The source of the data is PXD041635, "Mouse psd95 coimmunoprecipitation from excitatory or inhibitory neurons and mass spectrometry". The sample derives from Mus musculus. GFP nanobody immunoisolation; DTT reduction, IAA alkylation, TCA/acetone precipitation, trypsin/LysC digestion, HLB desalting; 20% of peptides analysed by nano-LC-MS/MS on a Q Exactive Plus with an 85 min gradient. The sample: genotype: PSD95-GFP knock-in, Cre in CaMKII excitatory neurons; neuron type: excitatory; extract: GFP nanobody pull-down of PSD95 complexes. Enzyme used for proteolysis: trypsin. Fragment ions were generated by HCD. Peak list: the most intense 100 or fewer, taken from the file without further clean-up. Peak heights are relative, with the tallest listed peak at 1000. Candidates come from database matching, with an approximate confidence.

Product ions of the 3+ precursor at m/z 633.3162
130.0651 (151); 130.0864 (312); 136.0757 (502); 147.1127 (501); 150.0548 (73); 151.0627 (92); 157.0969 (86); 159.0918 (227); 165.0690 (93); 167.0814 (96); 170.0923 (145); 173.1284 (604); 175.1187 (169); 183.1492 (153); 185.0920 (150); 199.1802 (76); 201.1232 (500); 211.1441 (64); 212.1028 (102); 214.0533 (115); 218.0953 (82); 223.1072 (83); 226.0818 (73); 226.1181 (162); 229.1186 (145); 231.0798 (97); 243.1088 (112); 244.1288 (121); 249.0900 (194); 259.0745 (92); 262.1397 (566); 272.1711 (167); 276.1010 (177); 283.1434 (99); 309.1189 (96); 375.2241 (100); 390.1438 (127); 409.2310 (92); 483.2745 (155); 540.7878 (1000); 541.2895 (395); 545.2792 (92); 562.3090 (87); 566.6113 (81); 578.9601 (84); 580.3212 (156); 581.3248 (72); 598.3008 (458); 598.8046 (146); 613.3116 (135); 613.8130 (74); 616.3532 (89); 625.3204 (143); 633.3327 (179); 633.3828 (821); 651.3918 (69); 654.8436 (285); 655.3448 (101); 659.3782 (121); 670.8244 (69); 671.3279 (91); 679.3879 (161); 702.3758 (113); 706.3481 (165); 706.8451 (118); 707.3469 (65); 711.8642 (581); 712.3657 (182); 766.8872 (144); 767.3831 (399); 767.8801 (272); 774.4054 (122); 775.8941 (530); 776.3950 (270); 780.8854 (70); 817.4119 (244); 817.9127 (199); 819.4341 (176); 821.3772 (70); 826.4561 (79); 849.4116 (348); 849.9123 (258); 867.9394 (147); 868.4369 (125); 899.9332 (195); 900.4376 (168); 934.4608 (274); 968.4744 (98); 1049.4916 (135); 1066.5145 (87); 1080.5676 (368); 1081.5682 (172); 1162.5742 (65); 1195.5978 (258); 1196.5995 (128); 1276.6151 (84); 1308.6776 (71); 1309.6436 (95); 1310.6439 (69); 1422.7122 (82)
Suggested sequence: VTM[Oxidation]QNLN[Deamidated]DRLASYLDK
Estimated confidence: 0.99
Lower-ranked matches: none close
Modified residues: oxidation on M3 and deamidation on N7
Monoisotopic mass: 1896.9251 Da
Precursor error: +0.9 ppm
Backbone bonds with an ion: 12 of 15
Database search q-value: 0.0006
Precursor neutral mass: 1896.927 Da
Peaks accounted for: 130.0864 y1-NH3, 136.0757 Imm-Y, 147.1127 y1, 173.1284 a2, 201.1232 b2, 229.1186 internal-LN[Deamidated], 231.0798 internal-TM[Oxidation]-H2O, 243.1088 internal-QN, 244.1288 y2-H2O, 249.0900 internal-TM[Oxidation], 262.1397 y2, 276.1010 internal-M[Oxidation]Q, 375.2241 y3, 390.1438 internal-M[Oxidation]QN, 483.2745 y8 2+, 540.7878 y9 2+, 541.2895 y9 2+ isotope, 566.6113 y14 3+, 598.3008 y10 2+, 598.8046 y10 2+ isotope, 625.3204 y5, 654.8436 y11 2+, 655.3448 y11 2+ isotope, 711.8642 y12 2+, 712.3657 y12 2+ isotope, 766.8872 y13-H2O 2+, 767.3831 y13-NH3 2+, 767.8801 y13-NH3 2+ isotope, 775.8941 y13 2+, 776.3950 y13 2+ isotope, 817.4119 y14-CH4SO 2+, 817.9127 y14-CH4SO 2+ isotope, 849.4116 y14 2+, 849.9123 y14 2+ isotope, 867.9394 y15-CH4SO 2+, 868.4369 y15-CH4SO 2+ isotope, 899.9332 y15 2+, 900.4376 y15 2+ isotope, 1080.5676 y9, 1081.5682 y9 isotope, 1195.5978 y10, 1196.5995 y10 isotope, 1308.6776 y11, 1422.7122 y12